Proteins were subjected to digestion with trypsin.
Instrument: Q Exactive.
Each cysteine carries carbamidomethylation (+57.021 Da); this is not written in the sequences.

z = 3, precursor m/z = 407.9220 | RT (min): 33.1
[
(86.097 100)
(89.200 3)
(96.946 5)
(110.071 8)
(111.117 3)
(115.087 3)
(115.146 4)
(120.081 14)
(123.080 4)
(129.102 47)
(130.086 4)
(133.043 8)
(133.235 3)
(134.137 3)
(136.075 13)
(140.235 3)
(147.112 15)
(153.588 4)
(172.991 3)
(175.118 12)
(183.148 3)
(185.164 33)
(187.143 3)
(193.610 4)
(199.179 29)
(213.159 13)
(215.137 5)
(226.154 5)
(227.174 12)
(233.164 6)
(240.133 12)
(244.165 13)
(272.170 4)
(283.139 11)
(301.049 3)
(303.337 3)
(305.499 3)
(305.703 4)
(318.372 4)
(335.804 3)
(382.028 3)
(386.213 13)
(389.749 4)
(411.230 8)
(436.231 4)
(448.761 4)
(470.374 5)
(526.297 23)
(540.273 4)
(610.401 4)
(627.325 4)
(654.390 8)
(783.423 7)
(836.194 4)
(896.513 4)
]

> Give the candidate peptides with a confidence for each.
VLLLEKPGGAPK
Reliability: almost certain

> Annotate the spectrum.
86.097 (imm(L/I)), 129.102 (y1-18), 130.086 (y1-17), 147.112 (y1), 185.164 (a2), 199.179 (internal LL-28), 213.159 (b2), 226.154 (y2-18), 227.174 (internal LL), 244.165 (y2), 283.139 (internal PGGA), 448.761 (y9^2+), 526.297 (y6), 654.390 (y7), 783.423 (y8), 896.513 (y9)

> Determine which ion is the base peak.
What appears at m/z 86.097 is imm(L/I), namely the immonium ion of leucine or isoleucine.